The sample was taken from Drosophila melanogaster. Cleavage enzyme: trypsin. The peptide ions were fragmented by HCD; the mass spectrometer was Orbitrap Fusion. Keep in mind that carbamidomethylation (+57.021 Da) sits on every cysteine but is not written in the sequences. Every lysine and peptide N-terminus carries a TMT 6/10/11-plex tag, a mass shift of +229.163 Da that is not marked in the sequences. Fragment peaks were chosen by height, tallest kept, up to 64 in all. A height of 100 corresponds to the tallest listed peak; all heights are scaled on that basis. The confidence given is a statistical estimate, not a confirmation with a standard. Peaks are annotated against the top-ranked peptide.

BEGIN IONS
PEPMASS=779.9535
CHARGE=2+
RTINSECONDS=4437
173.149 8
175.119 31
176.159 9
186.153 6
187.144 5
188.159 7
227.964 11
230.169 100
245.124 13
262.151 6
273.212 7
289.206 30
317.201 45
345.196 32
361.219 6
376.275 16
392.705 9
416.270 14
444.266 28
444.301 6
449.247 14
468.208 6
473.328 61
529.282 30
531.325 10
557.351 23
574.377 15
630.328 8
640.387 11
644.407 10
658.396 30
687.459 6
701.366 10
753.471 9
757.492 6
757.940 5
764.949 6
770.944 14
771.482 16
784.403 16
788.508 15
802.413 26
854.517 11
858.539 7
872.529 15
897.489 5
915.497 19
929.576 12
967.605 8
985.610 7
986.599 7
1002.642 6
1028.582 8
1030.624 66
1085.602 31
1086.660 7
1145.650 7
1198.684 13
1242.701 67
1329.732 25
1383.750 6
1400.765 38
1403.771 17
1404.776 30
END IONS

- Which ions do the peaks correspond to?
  {"y1 +R": 175.119, "y2 +S": 262.151, "y3 +V": 361.219, "y5 +GI": 531.325, "y6 +L": 644.407, "y7 +L": 757.492, "y8 +T": 858.539, "y9 +A": 929.576, "y10 +T": 1030.624, "y11 +D": 1145.650, "y12 +P": 1242.701, "b1 +S": 317.201, "b3 +PD": 529.282, "b4 +T": 630.328, "b5 +A": 701.366, "b6 +T": 802.413, "b7 +L": 915.497, "b8 +L": 1028.582, "b9 +G": 1085.602, "b10 +I": 1198.684, "y2-NH3": 245.124, "b6-H2O": 784.403, "b7-H2O": 897.489, "a1": 289.206, "parent-H2O++": 770.944, "cleaved tag": 230.169}

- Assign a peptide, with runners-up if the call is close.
  SPDTATLLGIVSR (0.99)

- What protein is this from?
  ATP-dependent 6-phosphofructokinase (Pfk, P52034), residues 714 to 726; it is shared, with other genes numbering 2.

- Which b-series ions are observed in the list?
  b1, b3, b4, b5, b6, b7, b8, b9 and b10.

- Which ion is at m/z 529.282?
  The peak at m/z 529.282 is assigned to b3, which represents the first 3 residues (SPD), charge 1+.

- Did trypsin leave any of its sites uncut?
  Count: 0.